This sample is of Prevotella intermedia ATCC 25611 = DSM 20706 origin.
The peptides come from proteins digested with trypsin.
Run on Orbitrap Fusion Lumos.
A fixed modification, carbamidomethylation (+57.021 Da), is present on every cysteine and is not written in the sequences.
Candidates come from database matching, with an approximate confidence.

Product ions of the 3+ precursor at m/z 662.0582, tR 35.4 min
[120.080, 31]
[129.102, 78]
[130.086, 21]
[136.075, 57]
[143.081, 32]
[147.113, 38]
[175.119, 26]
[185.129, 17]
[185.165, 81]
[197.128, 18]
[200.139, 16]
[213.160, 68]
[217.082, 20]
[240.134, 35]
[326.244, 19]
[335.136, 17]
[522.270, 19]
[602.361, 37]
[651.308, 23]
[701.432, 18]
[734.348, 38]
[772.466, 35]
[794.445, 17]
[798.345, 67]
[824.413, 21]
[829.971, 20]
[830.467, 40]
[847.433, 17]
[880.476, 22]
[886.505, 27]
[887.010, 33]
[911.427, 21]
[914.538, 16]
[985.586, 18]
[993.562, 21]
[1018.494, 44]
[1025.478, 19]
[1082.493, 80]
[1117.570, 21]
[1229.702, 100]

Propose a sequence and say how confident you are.
VLIATEKPFAAAAVEGIRK
How sure: 0.99

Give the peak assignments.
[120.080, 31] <imm. F>
[129.102, 78] <y1-H2O>
[130.086, 21] <y1-NH3>
[136.075, 57] <unassigned>
[143.081, 32] <unassigned>
[147.113, 38] <y1>
[175.119, 26] <unassigned>
[185.129, 17] <int IA>
[185.165, 81] <a2>
[197.128, 18] <unassigned>
[200.139, 16] <y3-NH3++>
[213.160, 68] <b2>
[217.082, 20] <unassigned>
[240.134, 35] <unassigned>
[326.244, 19] <b3>
[335.136, 17] <unassigned>
[522.270, 19] <unassigned>
[602.361, 37] <y5>
[651.308, 23] <unassigned>
[701.432, 18] <y6>
[734.348, 38] <unassigned>
[772.466, 35] <y7>
[794.445, 17] <y15++>
[798.345, 67] <unassigned>
[824.413, 21] <unassigned>
[829.971, 20] <y16++>
[830.467, 40] <unassigned>
[847.433, 17] <unassigned>
[880.476, 22] <unassigned>
[886.505, 27] <y17++>
[887.010, 33] <y17++ 13C>
[911.427, 21] <unassigned>
[914.538, 16] <y9>
[985.586, 18] <y10>
[993.562, 21] <unassigned>
[1018.494, 44] <unassigned>
[1025.478, 19] <unassigned>
[1082.493, 80] <unassigned>
[1117.570, 21] <unassigned>
[1229.702, 100] <y12>
Likely co-fragmented peptide: AAVGNIM[Oxidation]EAFER (2+), giving b2 143.081, y1 175.119, y4 522.270, y5 651.308, y6 798.345, y7 911.427, y8 1025.478, y9 1082.493